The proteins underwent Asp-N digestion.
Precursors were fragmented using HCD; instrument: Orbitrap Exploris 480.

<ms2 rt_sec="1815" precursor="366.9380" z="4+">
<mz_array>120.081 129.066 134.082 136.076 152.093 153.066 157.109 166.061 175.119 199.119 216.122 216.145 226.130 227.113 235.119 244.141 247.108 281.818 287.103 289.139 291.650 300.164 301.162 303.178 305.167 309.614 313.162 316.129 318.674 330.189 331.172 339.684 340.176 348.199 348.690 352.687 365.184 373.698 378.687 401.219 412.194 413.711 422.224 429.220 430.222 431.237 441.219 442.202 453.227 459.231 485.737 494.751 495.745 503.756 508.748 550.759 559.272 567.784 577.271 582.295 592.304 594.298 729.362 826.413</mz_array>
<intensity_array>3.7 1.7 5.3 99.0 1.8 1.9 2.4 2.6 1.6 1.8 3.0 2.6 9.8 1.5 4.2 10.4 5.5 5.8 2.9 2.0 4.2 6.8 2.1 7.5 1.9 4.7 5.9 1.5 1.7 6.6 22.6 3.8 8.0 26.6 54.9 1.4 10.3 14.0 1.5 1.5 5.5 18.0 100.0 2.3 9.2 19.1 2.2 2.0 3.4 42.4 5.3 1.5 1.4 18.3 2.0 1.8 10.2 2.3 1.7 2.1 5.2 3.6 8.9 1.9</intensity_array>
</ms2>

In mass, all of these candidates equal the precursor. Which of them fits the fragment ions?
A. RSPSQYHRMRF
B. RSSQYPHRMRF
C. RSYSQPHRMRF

The answer is B.

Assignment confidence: 0.99
What each peak is:
120.081 → immonium F
136.076 → immonium Y
216.145 → a2
226.130 → b2-H2O
235.119 → PH internal
244.141 → b2
281.818 → y6^3
303.178 → a3
305.167 → y4^2
313.162 → b3-H2O
331.172 → b3
365.184 → y5-NH3^2
373.698 → y5^2
413.711 → y6-NH3^2
422.224 → y6^2
431.237 → a4
441.219 → b4-H2O
442.202 → b4-NH3
453.227 → y3
459.231 → b4
503.756 → y7^2
559.272 → y8-NH3^2
567.784 → y8^2
592.304 → y4-NH3
729.362 → y5-NH3
826.413 → y6-NH3